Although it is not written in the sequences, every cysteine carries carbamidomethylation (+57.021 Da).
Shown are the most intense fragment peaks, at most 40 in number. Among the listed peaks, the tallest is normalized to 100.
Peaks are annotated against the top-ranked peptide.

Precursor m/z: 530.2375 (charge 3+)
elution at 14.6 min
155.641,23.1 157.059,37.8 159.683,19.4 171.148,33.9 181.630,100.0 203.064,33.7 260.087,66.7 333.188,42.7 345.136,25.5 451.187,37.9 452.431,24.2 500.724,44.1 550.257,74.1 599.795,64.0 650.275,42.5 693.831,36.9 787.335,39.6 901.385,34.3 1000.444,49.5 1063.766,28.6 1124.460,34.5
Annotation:
mz,ion
333.19,y3
650.28,y6
787.34,y7
901.39,y8
451.19,y8(2+)
1000.44,y9
500.72,y9(2+)
550.26,y10(2+)
599.80,y11(2+)
693.83,y13(2+)
203.06,b2
260.09,b3
1124.46,b11-17
Putative peptide: SDGMVVVNHDSDTGR, 0.99
Calculated monoisotopic mass: 1587.6947 Da
Precursor error: -2.6 ppm
Explained intensity: 67%
Bonds covered: 9 of 14
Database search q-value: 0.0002
Source protein: Phosphatidylglycerol phospholipase C (PGC1, Q08959)
Protein positions: 41-55
Taxon: Saccharomyces cerevisiae

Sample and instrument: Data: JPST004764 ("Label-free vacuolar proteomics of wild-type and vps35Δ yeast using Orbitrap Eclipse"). Species: Saccharomyces cerevisiae. Sample conditions: strain: BY4741; material: isolated vacuoles; genotype: vps35 deletion; time: stationary phase. Digestion enzyme: trypsin. Fragmentation: HCD; instrument: Orbitrap Eclipse.